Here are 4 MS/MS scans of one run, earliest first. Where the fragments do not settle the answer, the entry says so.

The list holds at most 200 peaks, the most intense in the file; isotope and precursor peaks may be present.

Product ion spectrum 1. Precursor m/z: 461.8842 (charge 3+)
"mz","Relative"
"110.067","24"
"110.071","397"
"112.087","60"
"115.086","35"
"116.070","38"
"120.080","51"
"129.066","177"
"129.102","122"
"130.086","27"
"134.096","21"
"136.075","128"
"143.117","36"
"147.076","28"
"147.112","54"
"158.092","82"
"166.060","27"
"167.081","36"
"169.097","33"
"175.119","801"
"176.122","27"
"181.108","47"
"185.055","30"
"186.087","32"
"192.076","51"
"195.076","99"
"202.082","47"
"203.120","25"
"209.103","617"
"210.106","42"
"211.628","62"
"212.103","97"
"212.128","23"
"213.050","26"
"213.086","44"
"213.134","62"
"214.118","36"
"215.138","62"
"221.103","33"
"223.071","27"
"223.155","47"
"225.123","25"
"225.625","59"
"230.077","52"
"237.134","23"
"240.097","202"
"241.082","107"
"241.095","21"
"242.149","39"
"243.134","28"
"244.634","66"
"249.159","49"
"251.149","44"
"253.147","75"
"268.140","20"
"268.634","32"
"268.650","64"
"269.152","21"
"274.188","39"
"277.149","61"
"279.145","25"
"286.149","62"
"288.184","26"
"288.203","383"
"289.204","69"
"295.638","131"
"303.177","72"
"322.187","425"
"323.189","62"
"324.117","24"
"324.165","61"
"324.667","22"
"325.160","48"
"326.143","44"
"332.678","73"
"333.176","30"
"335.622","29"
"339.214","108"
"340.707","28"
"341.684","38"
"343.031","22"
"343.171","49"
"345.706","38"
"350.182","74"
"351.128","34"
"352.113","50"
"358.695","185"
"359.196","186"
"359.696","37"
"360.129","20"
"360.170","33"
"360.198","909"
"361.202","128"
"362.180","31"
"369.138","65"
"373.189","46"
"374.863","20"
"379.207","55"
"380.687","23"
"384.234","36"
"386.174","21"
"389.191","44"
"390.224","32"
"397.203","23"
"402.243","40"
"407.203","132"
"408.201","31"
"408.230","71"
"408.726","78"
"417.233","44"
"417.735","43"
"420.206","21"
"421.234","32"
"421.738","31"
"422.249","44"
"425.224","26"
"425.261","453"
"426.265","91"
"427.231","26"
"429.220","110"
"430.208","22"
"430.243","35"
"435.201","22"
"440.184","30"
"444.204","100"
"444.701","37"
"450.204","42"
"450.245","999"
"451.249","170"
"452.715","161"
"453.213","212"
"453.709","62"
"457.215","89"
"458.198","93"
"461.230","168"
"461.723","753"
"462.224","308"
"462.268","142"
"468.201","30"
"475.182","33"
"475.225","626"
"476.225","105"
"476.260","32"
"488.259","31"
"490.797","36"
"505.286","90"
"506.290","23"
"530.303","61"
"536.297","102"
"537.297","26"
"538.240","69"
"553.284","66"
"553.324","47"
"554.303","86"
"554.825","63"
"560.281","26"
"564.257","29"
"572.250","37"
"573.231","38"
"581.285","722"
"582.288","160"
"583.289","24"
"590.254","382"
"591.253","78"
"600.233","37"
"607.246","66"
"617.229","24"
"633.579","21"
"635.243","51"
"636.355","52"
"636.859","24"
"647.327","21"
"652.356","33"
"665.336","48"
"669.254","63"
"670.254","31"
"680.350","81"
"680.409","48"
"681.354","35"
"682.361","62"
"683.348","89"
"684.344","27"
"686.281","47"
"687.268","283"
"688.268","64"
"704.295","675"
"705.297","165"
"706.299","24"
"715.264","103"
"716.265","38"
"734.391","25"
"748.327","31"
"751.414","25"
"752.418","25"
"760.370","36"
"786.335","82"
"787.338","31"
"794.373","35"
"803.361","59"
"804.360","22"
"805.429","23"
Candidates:
1) AHIQMVNDN[Deamidated]GQR | very high
Precursor mass error: -3.8 ppm
Explained intensity: 50%
Cleavages seen: 10 of 11
Identified fragments:
* 175.119 = y1
* 303.177 = y2
* 360.198 = y3
* 475.225 = y4
* 590.254 = y5
* 704.295 = y6
* 803.361 = y7
* 209.103 = b2
* 322.187 = b3
* 450.245 = b4
* 225.625 = b4²⁺
* 581.285 = b5
* 680.350 = b6
* 158.092 = y1-NH3
* 286.149 = y2-NH3
* 343.171 = y3-NH3
* 457.215 = y4-H2O
* 458.198 = y4-NH3
* 573.231 = y5-NH3
* 686.281 = y6-H2O
* 687.268 = y6-NH3
* 786.335 = y7-NH3
* 564.257 = b5-NH3
* 389.191 = b7-NH3²⁺
* 181.108 = a2
* 422.249 = a4
* 652.356 = a6
* 186.087 = int. GQ
* 202.082 = int. ND-CO
* 214.118 = int. VN
* 223.155 = int. HI-CO
* 230.077 = int. ND
* 242.149 = int. IQ
* 251.149 = int. HI
* 373.189 = int. IQM
* 379.207 = int. HIQ
* 110.071 = imm H
* 112.087 = imm R-NH3
* 176.122 = y1 M+1
* 210.106 = b2 M+1
* 323.189 = b3 M+1
* 361.202 = y3 M+1
* 451.249 = b4 M+1
* 476.225 = y4 M+1
* 582.288 = b5 M+1
* 583.289 = b5 M+2
* 591.253 = y5 M+1
* 681.354 = b6 M+1
* 688.268 = y6-NH3 M+1
* 705.297 = y6 M+1
* 706.299 = y6 M+2
* 787.338 = y7-NH3 M+1
* 804.360 = y7 M+1

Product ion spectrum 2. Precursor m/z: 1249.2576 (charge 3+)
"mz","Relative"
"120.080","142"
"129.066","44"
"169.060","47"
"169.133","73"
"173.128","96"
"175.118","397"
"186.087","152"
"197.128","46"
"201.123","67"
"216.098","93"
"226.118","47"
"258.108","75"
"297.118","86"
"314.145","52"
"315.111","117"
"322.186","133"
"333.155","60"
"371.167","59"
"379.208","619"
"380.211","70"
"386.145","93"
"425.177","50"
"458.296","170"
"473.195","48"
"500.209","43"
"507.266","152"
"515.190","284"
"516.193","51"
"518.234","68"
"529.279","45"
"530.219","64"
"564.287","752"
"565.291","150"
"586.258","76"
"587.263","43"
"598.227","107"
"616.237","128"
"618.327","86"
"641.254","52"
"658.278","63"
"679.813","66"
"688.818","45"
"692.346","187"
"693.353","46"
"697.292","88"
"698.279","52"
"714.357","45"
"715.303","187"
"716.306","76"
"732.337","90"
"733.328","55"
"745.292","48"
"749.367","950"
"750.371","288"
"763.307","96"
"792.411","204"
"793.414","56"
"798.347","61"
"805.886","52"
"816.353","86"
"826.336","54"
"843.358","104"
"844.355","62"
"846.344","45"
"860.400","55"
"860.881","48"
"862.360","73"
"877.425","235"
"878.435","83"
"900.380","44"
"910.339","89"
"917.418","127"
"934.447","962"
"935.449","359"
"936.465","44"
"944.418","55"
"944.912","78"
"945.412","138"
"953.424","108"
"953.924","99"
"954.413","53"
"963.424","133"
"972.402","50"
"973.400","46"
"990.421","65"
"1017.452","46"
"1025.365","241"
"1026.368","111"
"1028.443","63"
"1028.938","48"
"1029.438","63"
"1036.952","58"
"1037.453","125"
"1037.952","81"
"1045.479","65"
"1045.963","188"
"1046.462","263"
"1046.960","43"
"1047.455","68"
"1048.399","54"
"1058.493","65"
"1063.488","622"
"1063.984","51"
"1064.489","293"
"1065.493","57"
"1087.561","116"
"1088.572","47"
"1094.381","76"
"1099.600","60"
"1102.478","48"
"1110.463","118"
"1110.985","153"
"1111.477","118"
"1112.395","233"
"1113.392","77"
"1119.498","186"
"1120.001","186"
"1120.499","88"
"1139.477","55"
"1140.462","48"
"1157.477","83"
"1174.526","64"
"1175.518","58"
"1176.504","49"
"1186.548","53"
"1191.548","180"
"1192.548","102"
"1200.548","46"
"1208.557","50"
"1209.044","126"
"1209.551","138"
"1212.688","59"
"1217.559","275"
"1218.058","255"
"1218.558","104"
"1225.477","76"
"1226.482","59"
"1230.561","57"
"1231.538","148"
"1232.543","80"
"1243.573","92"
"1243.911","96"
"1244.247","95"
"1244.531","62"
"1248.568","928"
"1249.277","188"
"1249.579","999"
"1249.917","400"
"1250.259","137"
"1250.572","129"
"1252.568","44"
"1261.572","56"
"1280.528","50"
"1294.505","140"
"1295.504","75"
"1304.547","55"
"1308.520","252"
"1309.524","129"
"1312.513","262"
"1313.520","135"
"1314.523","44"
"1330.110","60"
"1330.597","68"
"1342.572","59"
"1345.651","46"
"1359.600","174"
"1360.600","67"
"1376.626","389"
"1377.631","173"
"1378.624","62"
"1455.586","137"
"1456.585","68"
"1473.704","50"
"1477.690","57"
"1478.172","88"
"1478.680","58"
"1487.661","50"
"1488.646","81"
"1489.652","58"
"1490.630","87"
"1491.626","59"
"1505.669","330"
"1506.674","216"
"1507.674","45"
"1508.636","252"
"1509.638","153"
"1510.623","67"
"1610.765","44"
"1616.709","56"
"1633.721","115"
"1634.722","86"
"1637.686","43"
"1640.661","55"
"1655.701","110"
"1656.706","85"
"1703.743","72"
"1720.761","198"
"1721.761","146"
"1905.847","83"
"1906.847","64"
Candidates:
1) PQGPQQRPPLLQQC[Trioxidation]C[Carbamidomethyl]NELHQEEPLC[Carbamidomethyl]VC[Carbamidomethyl]PTLK | very low
Identified fragments:
* 458.296 = y4
* 618.327 = y5
* 877.425 = y7
* 1087.561 = y9
* 1345.651 = y11
* 1473.704 = y12
* 1610.765 = y13
* 805.886 = y13²⁺
* 1139.477 = y18²⁺
* 1477.690 = y24²⁺
* 226.118 = b2
* 792.411 = b7
* 1099.600 = b10
* 1212.688 = b11
* 1330.110 = b22²⁺
* 860.400 = y7-NH3
* 1243.573 = p-NH3³⁺
* 793.414 = b7 M+1
* 878.435 = y7 M+1
* 1088.572 = y9 M+1
* 1243.911 = p-NH3³⁺ M+1
* 1244.247 = p-NH3³⁺ M+2

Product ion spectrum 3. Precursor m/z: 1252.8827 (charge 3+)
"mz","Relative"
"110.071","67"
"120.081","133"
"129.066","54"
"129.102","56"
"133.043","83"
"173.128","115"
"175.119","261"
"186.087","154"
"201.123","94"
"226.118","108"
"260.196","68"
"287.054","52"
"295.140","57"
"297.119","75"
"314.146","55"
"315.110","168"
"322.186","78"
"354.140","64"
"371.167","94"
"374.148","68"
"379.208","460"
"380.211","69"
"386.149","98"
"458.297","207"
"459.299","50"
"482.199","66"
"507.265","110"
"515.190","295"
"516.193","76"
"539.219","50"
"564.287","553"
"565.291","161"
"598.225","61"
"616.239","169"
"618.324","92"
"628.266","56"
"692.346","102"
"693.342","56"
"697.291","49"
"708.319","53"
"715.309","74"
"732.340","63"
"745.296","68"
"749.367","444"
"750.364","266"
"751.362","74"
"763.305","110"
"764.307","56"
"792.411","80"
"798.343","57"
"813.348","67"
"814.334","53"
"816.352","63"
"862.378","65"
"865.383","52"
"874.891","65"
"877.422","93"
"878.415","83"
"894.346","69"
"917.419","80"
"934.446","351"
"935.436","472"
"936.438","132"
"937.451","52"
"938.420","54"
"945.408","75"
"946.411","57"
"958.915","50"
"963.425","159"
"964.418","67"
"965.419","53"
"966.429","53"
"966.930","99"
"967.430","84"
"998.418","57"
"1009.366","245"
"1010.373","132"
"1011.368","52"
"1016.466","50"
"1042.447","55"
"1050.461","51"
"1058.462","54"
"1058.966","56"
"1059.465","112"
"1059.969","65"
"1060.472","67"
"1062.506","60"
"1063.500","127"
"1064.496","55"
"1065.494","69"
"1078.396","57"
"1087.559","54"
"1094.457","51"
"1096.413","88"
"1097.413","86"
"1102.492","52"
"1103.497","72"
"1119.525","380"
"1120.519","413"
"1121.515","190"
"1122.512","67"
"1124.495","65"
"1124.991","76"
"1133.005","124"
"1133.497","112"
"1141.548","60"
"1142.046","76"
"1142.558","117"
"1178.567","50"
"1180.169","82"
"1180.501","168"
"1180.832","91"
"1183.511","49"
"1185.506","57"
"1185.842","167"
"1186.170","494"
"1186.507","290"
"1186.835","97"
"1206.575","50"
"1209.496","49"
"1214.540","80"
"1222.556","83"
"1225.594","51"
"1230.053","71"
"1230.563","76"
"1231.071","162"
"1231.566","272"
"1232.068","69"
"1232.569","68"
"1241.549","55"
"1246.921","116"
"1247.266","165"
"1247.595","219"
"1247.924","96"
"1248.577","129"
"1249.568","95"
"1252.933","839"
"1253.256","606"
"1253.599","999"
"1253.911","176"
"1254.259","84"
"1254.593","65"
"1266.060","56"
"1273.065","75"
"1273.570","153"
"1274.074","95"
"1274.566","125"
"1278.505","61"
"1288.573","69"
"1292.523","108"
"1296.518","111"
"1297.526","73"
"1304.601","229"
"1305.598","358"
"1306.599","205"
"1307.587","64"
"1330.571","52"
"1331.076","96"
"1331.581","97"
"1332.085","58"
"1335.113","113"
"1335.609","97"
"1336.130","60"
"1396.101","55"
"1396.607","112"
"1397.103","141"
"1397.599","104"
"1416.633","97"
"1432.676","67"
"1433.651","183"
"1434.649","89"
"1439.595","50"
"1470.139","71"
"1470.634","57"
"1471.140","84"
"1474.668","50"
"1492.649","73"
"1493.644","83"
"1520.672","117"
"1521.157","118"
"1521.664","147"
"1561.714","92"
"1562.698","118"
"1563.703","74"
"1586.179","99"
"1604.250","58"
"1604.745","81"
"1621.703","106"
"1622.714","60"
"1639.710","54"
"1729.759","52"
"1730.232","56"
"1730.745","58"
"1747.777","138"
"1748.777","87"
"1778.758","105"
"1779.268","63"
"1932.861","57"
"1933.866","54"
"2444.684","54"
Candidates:
1) VTPGC[Carbamidomethyl]AETFMDSPVFGQGQGQEQGQ[Deamidated]GQGQGQGQGFR | low
2) VTPGC[Carbamidomethyl]AETFMDSPVFGQGQGQEQGQGQ[Deamidated]GQGQGQGFR | very low
3) VTPGC[Carbamidomethyl]AETFMDSPVFGQGQGQEQGQGQGQ[Deamidated]GQGQGFR | very low
Localization is not certain.
Identified fragments (first sequence):
* 175.119 = y1
* 322.186 = y2
* 379.208 = y3
* 507.265 = y4
* 564.287 = y5
* 692.346 = y6
* 749.367 = y7
* 877.422 = y8
* 934.446 = y9
* 1062.506 = y10
* 1119.525 = y11
* 1248.577 = y12
* 1305.598 = y13
* 1433.651 = y14
* 1562.698 = y15
* 1747.777 = y17
* 938.420 = y18²⁺
* 1932.861 = y19
* 966.930 = y19²⁺
* 1059.465 = y21²⁺
* 1133.005 = y22²⁺
* 1231.071 = y24²⁺
* 1586.179 = y30²⁺
* 1621.703 = y31²⁺
* 1730.232 = y33²⁺
* 1778.758 = y34²⁺
* 1186.170 = y34³⁺
* 201.123 = b2
* 715.309 = b7
* 816.352 = b8
* 963.425 = b9
* 1094.457 = b10
* 1209.496 = b11
* 1296.518 = b12
* 1492.649 = b14
* 1639.710 = b15
* 732.340 = y7-NH3
* 917.419 = y9-NH3
* 1102.492 = y11-NH3
* 1288.573 = y13-NH3
* 1416.633 = y14-NH3
* 1729.759 = y17-H2O
* 865.383 = y17-H2O²⁺
* 1050.461 = y21-H2O²⁺
* 1124.495 = y22-NH3²⁺
* 1222.556 = y24-NH3²⁺
* 1266.060 = y25-NH3²⁺
* 697.291 = b7-H2O
* 798.343 = b8-H2O
* 945.408 = b9-H2O
* 1278.505 = b12-H2O
* 173.128 = a2
* 186.087 = int. GQ
* 314.146 = int. QGQ
* 315.110 = int. PGC[Carbamidomethyl]
* 371.167 = int. GQGQ
* 386.149 = int. PGC[Carbamidomethyl]A
* 515.190 = int. PGC[Carbamidomethyl]AE
* 616.239 = int. PGC[Carbamidomethyl]AET
* 120.081 = imm F
* 133.043 = imm C(cam)
* 380.211 = y3 M+1
* 516.193 = int. PGC[Carbamidomethyl]AE M+1
* 565.291 = y5 M+1
* 946.411 = b9-H2O M+1
* 967.430 = y19²⁺ M+1
* 1059.969 = y21²⁺ M+1
* 1060.472 = y21²⁺ M+2
* 1124.991 = y22-NH3²⁺ M+1
* 1186.507 = y34³⁺ M+1
* 1186.835 = y34³⁺ M+2
* 1231.566 = y24²⁺ M+1
* 1232.068 = y24²⁺ M+2
* 1232.569 = y24²⁺ M+3
* 1297.526 = b12 M+1
* 1306.599 = y13 M+1
* 1434.649 = y14 M+1
* 1493.644 = b14 M+1
* 1563.703 = y15 M+1
* 1730.745 = y33²⁺ M+1
* 1748.777 = y17 M+1
* 1779.268 = y34²⁺ M+1
* 1933.866 = y19 M+1

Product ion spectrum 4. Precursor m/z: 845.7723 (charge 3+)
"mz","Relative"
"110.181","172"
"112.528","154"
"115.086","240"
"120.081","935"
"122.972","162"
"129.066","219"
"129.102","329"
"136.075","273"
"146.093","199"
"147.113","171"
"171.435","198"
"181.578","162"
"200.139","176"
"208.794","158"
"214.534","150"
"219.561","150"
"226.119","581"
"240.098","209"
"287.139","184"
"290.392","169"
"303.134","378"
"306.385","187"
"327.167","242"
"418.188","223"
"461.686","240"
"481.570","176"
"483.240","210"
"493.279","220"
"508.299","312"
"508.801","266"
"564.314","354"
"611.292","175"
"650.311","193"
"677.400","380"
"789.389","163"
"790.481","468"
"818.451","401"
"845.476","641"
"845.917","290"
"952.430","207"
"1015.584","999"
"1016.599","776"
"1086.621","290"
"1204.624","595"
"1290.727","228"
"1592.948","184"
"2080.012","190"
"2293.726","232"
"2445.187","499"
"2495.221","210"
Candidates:
1) QQQKQN[Deamidated]NIFN[Deamidated]GFAPQILAQAFK | very low
2) QQQKQNN[Deamidated]IFN[Deamidated]GFAPQILAQAFK | very low
3) QQQ[Deamidated]KQNNIFN[Deamidated]GFAPQILAQAFK | very low
4) QQQKQ[Deamidated]NNIFN[Deamidated]GFAPQILAQAFK | very low
Localization is not certain.
Identified fragments (first sequence):
* 147.113 = y1
* 493.279 = y4
* 564.314 = y5
* 677.400 = y6
* 790.481 = y7
* 1015.584 = y9
* 508.299 = y9²⁺
* 1086.621 = y10
* 1290.727 = y12
* 129.102 = y1-H2O
* 240.098 = b2-NH3
* 483.240 = b8-H2O²⁺
* 120.081 = imm F
* 508.801 = y9²⁺ M+1

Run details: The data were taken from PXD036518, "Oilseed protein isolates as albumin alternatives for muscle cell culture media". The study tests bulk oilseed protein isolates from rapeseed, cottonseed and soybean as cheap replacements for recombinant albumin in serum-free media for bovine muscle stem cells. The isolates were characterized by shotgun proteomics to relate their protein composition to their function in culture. Sample conditions: organism: Brassica napus; material: rapeseed protein isolate; extract: alkaline extraction, acid precipitation, soluble at pH 7.2, ultrafiltration 3 kDa. Protein cleavage by trypsin. The instrument in this experiment was Orbitrap Exploris 480; ions were fragmented by HCD.